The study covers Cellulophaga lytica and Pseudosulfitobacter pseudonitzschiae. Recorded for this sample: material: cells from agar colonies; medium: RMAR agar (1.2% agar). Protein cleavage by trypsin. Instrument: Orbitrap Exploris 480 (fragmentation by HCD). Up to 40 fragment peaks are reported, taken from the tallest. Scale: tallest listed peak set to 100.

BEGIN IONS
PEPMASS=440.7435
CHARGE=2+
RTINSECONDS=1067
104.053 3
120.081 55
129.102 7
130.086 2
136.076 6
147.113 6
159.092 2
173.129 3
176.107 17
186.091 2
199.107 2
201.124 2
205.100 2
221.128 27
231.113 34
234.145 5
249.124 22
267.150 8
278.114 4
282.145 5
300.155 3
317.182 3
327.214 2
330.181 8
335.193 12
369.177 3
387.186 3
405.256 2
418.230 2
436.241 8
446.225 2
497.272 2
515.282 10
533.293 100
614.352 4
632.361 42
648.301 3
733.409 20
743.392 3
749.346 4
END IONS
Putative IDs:
  FTVPTTSK: firm, 99%
Modifications: none
Molecular formula: C40H65N9O13
Calculated mass: 879.4702 Da
Precursor mass error: +2.6 ppm
Matched intensity: 87%
Backbone bonds with an ion: 7 of 7
Protein match: Carbohydrate binding family 6 (Celly_3114, F0RDX6)
Protein positions: 684-691
Taxon: Cellulophaga lytica
Measured neutral mass: 879.472 Da
Fragment assignments: 533.293 = y5+, 120.081 = imm(F), 632.361 = y6+, 231.113 = b2-H2O+, 221.128 = a2+, 249.124 = b2+, 733.409 = y7+, 335.193 = y3+, 515.282 = y5-H2O+, 267.150 = y5++, 330.181 = b3-H2O+, 436.241 = y4+, 129.102 = y1-H2O+, 147.113 = y1+, 282.145 = internal-PTT-H2O, 234.145 = y2+, 614.352 = y6-H2O+, 387.186 = internal-PTTS, 173.129 = internal-TV-CO, 300.155 = internal-PTT, 317.182 = y3-H2O+, 201.124 = internal-TV, 418.230 = y4-H2O+, 199.107 = internal-PT, 130.086 = y1-NH3+